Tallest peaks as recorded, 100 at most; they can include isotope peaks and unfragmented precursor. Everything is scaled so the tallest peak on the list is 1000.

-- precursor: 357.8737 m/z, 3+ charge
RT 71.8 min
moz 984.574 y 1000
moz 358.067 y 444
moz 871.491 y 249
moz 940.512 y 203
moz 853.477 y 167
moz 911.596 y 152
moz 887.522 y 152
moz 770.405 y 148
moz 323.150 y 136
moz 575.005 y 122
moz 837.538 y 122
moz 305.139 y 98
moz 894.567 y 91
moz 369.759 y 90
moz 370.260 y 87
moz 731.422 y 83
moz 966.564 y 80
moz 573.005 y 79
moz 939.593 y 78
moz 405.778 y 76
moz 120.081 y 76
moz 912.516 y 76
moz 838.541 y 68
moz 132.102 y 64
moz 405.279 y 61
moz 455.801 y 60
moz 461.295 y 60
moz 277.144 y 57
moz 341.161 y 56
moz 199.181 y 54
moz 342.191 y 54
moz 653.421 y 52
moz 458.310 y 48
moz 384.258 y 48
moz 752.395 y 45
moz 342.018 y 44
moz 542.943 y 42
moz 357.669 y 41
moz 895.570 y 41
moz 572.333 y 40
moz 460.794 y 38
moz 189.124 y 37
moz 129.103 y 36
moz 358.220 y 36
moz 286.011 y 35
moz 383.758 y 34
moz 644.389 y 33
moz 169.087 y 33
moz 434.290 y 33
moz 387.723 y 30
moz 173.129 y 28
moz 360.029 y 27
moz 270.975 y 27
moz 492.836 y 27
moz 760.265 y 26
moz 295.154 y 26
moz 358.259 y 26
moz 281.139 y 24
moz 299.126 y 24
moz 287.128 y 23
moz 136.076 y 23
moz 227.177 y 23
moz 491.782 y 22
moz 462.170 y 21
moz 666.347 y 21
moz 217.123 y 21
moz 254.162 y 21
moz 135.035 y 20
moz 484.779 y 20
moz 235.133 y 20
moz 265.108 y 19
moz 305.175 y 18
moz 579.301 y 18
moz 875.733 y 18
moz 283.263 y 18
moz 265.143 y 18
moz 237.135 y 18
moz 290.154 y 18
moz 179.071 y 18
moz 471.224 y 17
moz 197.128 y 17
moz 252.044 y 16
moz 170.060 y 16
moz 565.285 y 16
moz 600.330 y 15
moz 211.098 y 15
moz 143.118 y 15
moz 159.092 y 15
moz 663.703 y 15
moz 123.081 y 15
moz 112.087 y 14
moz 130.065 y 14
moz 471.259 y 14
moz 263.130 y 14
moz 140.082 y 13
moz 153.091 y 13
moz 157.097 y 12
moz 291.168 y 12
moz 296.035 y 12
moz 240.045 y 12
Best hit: SPRSWRLGL
Probability: 0.99
PTMs: none; Elemental formula: C48H78N16O12; Monoisotopic mass: 1070.5985 Da; Intensity explained: 33%; Backbone bonds with an ion: 8 of 8; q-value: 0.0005; Source protein: GTPase IMAP family member 1 (GIMAP1, Q8WWP7); Species: Homo sapiens; Neutral mass: 1070.599 Da; Stretches of unproven order: none
Fragment ions: [(132.102, "y1 +L"), (189.124, "y2 +G"), (458.310, "y4 +RL"), (644.389, "y5 +W"), (731.422, "y6 +S"), (887.522, "y7 +R"), (984.574, "y8 +P"), (770.405, "b6"), (940.512, "b8 +LG"), (966.564, "y8-18"), (752.395, "b6-18"), (157.097, "a2"), (912.516, "a8"), (112.087, "Imm-R-17"), (159.092, "Imm-W")]

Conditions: Sample species: Homo sapiens. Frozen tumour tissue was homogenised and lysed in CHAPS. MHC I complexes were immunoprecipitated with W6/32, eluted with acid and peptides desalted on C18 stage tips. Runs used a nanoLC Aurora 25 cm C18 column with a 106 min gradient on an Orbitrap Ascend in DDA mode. Sample conditions: material: primary tumor tissue (colon); clinical group: colorectal adenocarcinoma; extract: HLA class I peptides (W6/32 immunoprecipitation). Sample preparation did not include digestion with a protease. The peptides were measured on Orbitrap Ascend.